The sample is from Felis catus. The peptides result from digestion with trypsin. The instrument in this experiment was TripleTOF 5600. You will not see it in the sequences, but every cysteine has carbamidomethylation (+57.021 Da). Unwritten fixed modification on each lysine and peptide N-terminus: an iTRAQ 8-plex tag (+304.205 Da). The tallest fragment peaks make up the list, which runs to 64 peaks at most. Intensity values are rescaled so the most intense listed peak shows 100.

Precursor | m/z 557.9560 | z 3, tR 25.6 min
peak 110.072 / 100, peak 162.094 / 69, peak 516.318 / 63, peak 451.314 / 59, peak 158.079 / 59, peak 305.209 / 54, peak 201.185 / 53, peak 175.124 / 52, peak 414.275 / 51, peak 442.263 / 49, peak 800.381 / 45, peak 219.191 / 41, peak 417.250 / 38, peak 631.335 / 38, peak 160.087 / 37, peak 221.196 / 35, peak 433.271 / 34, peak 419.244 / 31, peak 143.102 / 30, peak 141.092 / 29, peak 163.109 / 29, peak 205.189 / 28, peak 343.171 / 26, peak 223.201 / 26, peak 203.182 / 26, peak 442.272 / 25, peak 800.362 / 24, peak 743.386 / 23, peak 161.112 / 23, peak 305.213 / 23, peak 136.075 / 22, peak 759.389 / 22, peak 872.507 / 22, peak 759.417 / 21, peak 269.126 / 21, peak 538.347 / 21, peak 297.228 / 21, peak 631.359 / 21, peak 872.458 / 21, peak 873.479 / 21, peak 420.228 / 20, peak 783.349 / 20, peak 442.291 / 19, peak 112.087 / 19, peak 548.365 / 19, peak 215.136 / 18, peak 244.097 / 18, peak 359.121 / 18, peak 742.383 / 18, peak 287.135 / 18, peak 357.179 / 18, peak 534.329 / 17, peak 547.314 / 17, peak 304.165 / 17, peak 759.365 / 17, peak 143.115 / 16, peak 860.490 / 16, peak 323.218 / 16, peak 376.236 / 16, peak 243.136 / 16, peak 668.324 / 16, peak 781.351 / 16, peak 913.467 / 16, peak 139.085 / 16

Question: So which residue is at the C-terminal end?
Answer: R, that is, arginine.

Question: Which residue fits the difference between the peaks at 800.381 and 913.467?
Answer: The separation is 113.086, consistent with leucine or isoleucine (L/I) at residue mass 113.084.

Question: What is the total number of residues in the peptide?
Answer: A total of 11 residues.

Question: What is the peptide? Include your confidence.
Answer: HQDDLQDVIER
Confidence in the match: 99%

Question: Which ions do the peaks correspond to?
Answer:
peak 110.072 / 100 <imm H>, peak 162.094 / 69 <?>, peak 516.318 / 63 <y4>, peak 451.314 / 59 <?>, peak 158.079 / 59 <?>, peak 305.209 / 54 <?>, peak 201.185 / 53 <?>, peak 175.124 / 52 <?>, peak 414.275 / 51 <a1>, peak 442.263 / 49 <?>, peak 800.381 / 45 <b4>, peak 219.191 / 41 <?>, peak 417.250 / 38 <y3>, peak 631.335 / 38 <y5>, peak 160.087 / 37 <?>, peak 221.196 / 35 <?>, peak 433.271 / 34 <?>, peak 419.244 / 31 <?>, peak 143.102 / 30 <?>, peak 141.092 / 29 <?>, peak 163.109 / 29 <?>, peak 205.189 / 28 <?>, peak 343.171 / 26 <?>, peak 223.201 / 26 <?>, peak 203.182 / 26 <?>, peak 442.272 / 25 <b1>, peak 800.362 / 24 <?>, peak 743.386 / 23 <?>, peak 161.112 / 23 <?>, peak 305.213 / 23 <cleaved tag>, peak 136.075 / 22 <?>, peak 759.389 / 22 <y6>, peak 872.507 / 22 <?>, peak 759.417 / 21 <?>, peak 269.126 / 21 <?>, peak 538.347 / 21 <?>, peak 297.228 / 21 <?>, peak 631.359 / 21 <?>, peak 872.458 / 21 <?>, peak 873.479 / 21 <?>, peak 420.228 / 20 <?>, peak 783.349 / 20 <b4-NH3>, peak 442.291 / 19 <?>, peak 112.087 / 19 <imm R-NH3>, peak 548.365 / 19 <?>, peak 215.136 / 18 <?>, peak 244.097 / 18 <?>, peak 359.121 / 18 <internal QDD>, peak 742.383 / 18 <y6-NH3>, peak 287.135 / 18 <y2-NH3>, peak 357.179 / 18 <internal DLQ>, peak 534.329 / 17 <?>, peak 547.314 / 17 <?>, peak 304.165 / 17 <y2>, peak 759.365 / 17 <?>, peak 143.115 / 16 <?>, peak 860.490 / 16 <?>, peak 323.218 / 16 <?>, peak 376.236 / 16 <?>, peak 243.136 / 16 <?>, peak 668.324 / 16 <b3-NH3>, peak 781.351 / 16 <?>, peak 913.467 / 16 <b5>, peak 139.085 / 16 <?>

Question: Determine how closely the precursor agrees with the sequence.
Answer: That is an error of -4.1 ppm, since the calculated m/z is 557.9583.